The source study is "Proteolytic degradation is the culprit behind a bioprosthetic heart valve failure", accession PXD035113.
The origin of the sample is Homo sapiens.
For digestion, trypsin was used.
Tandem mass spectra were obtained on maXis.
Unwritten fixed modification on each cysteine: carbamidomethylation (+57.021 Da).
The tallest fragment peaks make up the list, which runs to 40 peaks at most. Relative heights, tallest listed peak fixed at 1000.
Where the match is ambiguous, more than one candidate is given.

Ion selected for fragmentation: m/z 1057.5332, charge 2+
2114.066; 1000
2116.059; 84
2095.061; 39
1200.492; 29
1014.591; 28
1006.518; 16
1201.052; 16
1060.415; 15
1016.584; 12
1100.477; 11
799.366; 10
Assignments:
799.366 → b8
1014.591 → y10
1100.477 → b11
2114.066 → prec
Proposed peptide: TVASHTSDSDVPSGVTEVVVK 60%